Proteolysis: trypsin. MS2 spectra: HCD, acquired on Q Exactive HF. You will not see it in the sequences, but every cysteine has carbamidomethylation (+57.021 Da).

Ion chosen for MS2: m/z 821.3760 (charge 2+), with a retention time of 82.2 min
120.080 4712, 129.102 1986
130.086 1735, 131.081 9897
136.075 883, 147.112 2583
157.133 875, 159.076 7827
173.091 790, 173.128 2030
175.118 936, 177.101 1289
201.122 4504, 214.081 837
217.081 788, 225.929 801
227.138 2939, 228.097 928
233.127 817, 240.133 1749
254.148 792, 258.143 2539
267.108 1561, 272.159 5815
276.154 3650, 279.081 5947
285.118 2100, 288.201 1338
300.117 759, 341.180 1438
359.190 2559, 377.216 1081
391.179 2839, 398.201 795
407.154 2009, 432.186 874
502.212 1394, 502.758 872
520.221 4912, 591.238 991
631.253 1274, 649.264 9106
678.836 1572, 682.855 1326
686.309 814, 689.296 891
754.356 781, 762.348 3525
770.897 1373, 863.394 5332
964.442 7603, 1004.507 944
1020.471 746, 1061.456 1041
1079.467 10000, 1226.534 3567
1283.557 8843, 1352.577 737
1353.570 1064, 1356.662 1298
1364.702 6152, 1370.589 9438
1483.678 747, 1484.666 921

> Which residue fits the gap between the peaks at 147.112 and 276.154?
Between the peaks lies a gap of 129.042, matching glutamate (E), for which the residue mass is 129.043.

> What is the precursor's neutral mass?
Mass (neutral) 1640.737 Da, computed as (m/z − 1.00728) × 2.

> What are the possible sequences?
SALSGFDTTIEEDEK 0.99

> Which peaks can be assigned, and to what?
120.08 [imm. F] | 129.10 [y1-H2O] | 130.09 [y1-NH3] | 131.08 [a2] | 147.11 [y1] | 159.08 [b2] | 173.13 [LS-CO internal] | 201.12 [LS internal] | 217.08 [DT internal] | 254.15 [b3-H2O] | 258.14 [y2-H2O] | 272.16 [b3] | 276.15 [y2] | 341.18 [b4-H2O] | 359.19 [b4] | 391.18 [y3] | 398.20 [b5-H2O] | 407.15 [SGFD internal] | 502.21 [y4-H2O] | 520.22 [y4] | 631.25 [y5-H2O] | 649.26 [y5] | 762.35 [y6] | 863.39 [y7] | 964.44 [y8] | 1061.46 [y9-H2O] | 1079.47 [y9] | 1226.53 [y10] | 1283.56 [y11] | 1352.58 [y12-H2O] | 1353.57 [y12-NH3] | 1370.59 [y12] | 1483.68 [y13]

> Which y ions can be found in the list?
y1, y2, y3, y4, y5, y6, y7, y8, y9, y10, y11, y12 and y13.

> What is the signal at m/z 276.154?
m/z 276.154: y2, the last 2 residues (EK), charge 1+.

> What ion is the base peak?
You are looking at y9 at m/z 1079.467, which corresponds to the last 9 residues (DTTIEEDEK), charge 1+.

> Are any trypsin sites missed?
No, none.